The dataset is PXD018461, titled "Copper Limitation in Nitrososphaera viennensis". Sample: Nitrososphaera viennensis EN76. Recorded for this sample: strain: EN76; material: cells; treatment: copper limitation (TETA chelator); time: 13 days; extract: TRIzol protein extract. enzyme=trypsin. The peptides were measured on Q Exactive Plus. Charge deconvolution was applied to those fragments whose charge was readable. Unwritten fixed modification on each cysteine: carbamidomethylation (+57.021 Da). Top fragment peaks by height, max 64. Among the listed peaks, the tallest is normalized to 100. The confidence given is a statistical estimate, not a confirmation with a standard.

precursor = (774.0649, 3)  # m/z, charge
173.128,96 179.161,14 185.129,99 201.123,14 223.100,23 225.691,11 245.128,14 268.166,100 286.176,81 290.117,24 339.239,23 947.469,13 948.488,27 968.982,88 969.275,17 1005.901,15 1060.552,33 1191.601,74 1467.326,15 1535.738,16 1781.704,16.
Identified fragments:
173.128 → int. TV-CO
185.129 → b2
201.123 → int. TV
268.166 → b3-H2O
286.176 → b3
290.117 → int. SAM
947.469 → y8
1060.552 → y9
1191.601 → y10
Likeliest peptide: LATVSAMLDQVMLMVNRGENK, probability 0.90
Modifications: none | Precursor error: -0.9 ppm | Protein match: Protein pelota homolog (pelA, A0A060HN38) | Residues: 291-311 | Observed mass: 2319.173 Da